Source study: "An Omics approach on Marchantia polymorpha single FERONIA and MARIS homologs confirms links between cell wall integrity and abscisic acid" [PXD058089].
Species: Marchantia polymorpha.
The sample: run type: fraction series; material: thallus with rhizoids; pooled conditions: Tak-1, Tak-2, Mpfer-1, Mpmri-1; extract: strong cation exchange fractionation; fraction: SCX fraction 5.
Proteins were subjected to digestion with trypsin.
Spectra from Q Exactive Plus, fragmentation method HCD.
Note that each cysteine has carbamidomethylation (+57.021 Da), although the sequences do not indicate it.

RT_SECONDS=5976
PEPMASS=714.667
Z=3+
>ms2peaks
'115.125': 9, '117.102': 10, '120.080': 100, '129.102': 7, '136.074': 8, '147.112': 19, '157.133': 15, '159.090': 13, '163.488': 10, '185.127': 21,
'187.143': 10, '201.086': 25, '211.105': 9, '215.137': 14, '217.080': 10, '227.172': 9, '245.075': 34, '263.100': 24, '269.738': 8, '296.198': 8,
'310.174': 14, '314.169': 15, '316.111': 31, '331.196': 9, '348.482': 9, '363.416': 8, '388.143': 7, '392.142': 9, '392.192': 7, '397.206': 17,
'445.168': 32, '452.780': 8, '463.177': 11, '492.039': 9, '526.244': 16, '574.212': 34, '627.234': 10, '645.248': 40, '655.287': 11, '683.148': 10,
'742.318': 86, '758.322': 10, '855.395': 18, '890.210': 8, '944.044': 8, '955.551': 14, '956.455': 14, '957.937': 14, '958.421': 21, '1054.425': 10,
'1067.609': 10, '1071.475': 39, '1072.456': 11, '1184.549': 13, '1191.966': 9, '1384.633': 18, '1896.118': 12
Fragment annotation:
147.112 → y(1) +K
310.174 → y(2) +Y
397.206 → y(3) +S
526.244 → y(4) +E
655.287 → y(5) +E
742.318 → y(6) +S
855.395 → y(7) +L
956.455 → y(8) +T
1071.475 → y(9) +D
1184.549 → y(10) +L
1384.633 → y(12) +AE
445.168 → b(4)
574.212 → b(5) +E
645.248 → b(6) +A
758.322 → b(7) +I
958.421 → b(9) +AE
129.102 → y(1)-H2O
627.234 → b(6)-H2O
157.133 → internal AI-CO
185.127 → internal AI
187.143 → internal TL-CO
201.086 → internal EA
215.137 → internal TL
217.080 → internal DT
245.075 → internal DE
263.100 → internal FD
314.169 → internal EAI
316.111 → internal DEA
392.142 → internal FDE
463.177 → internal AFDE
120.080 → imm(F)
136.074 → imm(Y)
Putative peptide: [-17.0265]-QAFDEAIAELDTLSEESYK
Conf.: 0.90
Modified residues: cyclisation to pyroglutamate on the N-terminus; Calculated monoisotopic mass: 2140.9688 Da; Bond coverage: 14 of 18; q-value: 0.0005; Observed mass: 2140.979 Da